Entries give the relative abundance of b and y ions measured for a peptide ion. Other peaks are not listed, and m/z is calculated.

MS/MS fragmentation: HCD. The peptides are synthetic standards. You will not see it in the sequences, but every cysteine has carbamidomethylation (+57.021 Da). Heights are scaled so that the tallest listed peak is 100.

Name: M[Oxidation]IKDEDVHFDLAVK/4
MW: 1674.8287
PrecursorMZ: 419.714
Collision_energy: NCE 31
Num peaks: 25
147.1128 100 y1
159.1128 4 y3++
195.1145 3 b3++
246.1812 40 y2
261.1267 9 b2
273.1683 3 y5++
317.2183 38 y3
346.7025 7 y6++
415.2320 28 y7++
424.1969 7 b7++
430.3024 27 y4
464.7662 19 y8++
472.5770 5 y12+++
492.7264 8 b8++
510.2717 8 y13+++
522.2797 11 y9++
586.8010 4 y10++
623.7740 21 b10++
644.3144 11 y11++
680.3161 3 b11++
692.3978 24 y6
708.3619 5 y12++
748.3182 5 b6
829.4567 5 y7
847.3866 11 b7

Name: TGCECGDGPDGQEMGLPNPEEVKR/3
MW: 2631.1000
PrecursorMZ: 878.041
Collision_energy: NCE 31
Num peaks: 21
159.0764 5 b2
175.1190 12 y1
319.1071 12 b3
379.2138 8 y6++
402.2823 7 y3
436.2352 4 y7++
448.1497 5 b4
484.7616 18 y8++
531.3250 6 y4
757.4203 51 y6
780.2287 5 b7
871.4632 8 y7
898.4358 5 y16++
926.9465 10 y17++
968.5160 100 y8
1049.3298 5 b10
1081.6000 7 y9
1092.9861 7 y20++
1138.6215 23 y10
1157.5073 4 y21++
1269.6620 9 y11

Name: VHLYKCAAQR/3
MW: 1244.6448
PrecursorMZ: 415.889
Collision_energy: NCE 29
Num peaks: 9
175.1190 42 y1
237.1346 69 b2
350.2187 18 b3
374.2146 66 y3
445.2518 87 y4
448.7240 24 y7++
505.2660 38 y8++
605.2824 100 y5
733.3774 42 y6

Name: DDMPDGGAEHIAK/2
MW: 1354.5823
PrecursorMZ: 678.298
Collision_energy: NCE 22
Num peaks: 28
147.1128 3 y1
218.1499 4 y2
231.0612 7 b2
331.2340 2 y3
362.1017 9 b3
391.7114 1 y8++
449.2249 1 y9++
459.1544 1 b4
468.2929 2 y4
497.7513 100 y10++
563.2715 34 y11++
574.1813 1 b5
597.3355 2 y5
605.2457 1 b12++
620.7850 6 y12++
631.2028 1 b6
668.3726 1 y6
688.2243 1 b7
725.3940 2 y7
759.2614 1 b8
782.4155 8 y8
888.3040 1 b9
897.4424 6 y9
994.4952 47 y10
1025.3629 2 b10
1125.5358 1 y11
1138.4470 3 b11
1209.4841 4 b12

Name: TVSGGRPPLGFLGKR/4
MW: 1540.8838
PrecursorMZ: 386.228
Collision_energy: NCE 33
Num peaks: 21
175.1190 56 y1
201.1234 30 b2
237.1634 13 y4++
303.2139 6 y2
310.6976 9 y5++
339.2083 8 y6++
360.2354 100 y3
418.9192 2 y12+++
444.2767 5 y8++
447.9298 13 y13+++
473.3195 69 y4
492.8031 16 y9++
570.8536 2 y10++
599.3644 33 y11++
620.3879 21 y5
627.8751 88 y12++
671.3911 32 y13++
677.4093 95 y6
790.4934 11 y7
887.5461 6 y8
984.5989 18 y9

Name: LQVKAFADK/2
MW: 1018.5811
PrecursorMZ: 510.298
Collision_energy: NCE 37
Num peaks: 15
147.1128 66 y1
242.1499 100 b2
262.1397 34 y2
333.1768 27 y3
340.1923 4 y6++
341.2183 6 b3
389.7265 4 y7++
453.7558 5 y8++
480.2453 37 y4
540.3504 5 b5
551.2824 58 y5
679.3774 48 y6
758.4559 7 b7
778.4457 70 y7
906.5043 6 y8

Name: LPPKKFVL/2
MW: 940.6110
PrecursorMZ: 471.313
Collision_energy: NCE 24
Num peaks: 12
132.1019 6 y1
211.1441 33 b2
231.1703 2 y2
366.2444 8 y6++
405.7654 9 b7++
414.7707 100 y7++
506.3337 2 y4
634.4286 2 y5
711.4552 2 b6
731.4814 80 y6
810.5236 3 b7
828.5342 10 y7

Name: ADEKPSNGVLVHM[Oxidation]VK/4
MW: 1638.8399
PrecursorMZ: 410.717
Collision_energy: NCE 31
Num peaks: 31
147.1128 37 y1
187.0713 37 b2
246.1812 12 y2
265.6414 26 y4++
300.1775 13 y8+++
315.1756 21 y5++
316.1139 2 b3
338.1918 3 y9+++
367.2025 2 y10+++
371.7177 31 y6++
393.2166 43 y3
399.5534 9 y11+++
421.2519 6 y7++
442.2517 4 y12+++
449.7626 9 y8++
506.2589 6 b10++
506.7841 6 y9++
523.6082 5 y14+++
530.2755 100 y4
550.3000 14 y10++
555.7931 2 b11++
598.8264 59 y11++
629.3439 64 y5
662.8739 7 y12++
727.3952 2 y13++
742.4280 64 y6
799.3581 6 b8
841.4964 4 y7
898.5179 9 y8
1012.5608 7 y9
1099.5929 6 y10

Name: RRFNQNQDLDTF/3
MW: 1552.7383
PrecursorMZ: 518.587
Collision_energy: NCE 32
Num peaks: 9
166.0863 29 y1
267.1339 11 y2
351.6934 2 b5++
408.7148 6 b6++
472.7441 6 b7++
530.2576 94 b8++
586.7996 11 b9++
644.3130 100 b10++
694.8369 9 b11++

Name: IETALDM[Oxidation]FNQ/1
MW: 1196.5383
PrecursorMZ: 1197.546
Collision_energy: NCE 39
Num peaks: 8
147.0764 19 y1
243.1339 100 b2
261.1194 26 y2
344.1816 57 b3
408.1878 6 y3
415.2187 26 b4
528.3028 4 b5
643.3297 7 b6

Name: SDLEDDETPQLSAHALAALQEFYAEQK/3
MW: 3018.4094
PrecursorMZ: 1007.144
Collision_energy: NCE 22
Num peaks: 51
147.1128 5 y1
203.0663 10 b2
275.1714 9 y2
316.1503 41 b3
404.2140 10 y3
445.1929 41 b4
475.2511 13 y4
521.7457 2 y8++
560.2198 19 b5
578.2877 3 y9++
613.8062 1 y10++
638.3144 10 y5
649.3248 2 y11++
675.2468 15 b6
769.8339 1 b14++
785.3828 11 y6
804.2894 17 b7
809.9149 5 y14++
845.4334 8 y15++
861.8945 9 b16++
888.9494 24 y16++
897.4130 12 b17++
905.3370 33 b8
914.4254 13 y7
932.9316 12 b18++
945.4915 8 y17++
989.4736 12 b19++
1009.5208 2 y18++
1042.4840 18 y8
1053.5029 6 b20++
1058.0471 100 y19++
1108.5709 39 y20++
1118.0242 3 b21++
1130.4484 1 b10
1155.5681 9 y9
1173.0923 15 y21++
1191.5585 2 b22++
1226.6052 11 y10
1230.6057 22 y22++
1243.5325 4 b11
1273.0901 3 b23++
1288.1191 48 y23++
1297.6423 8 y11
1308.6086 2 b24++
1330.5645 1 b12
1352.6405 24 y24++
1373.1299 1 b25++
1409.1825 3 y25++
1410.7263 4 y12
1481.7634 2 y13
1722.7817 1 b16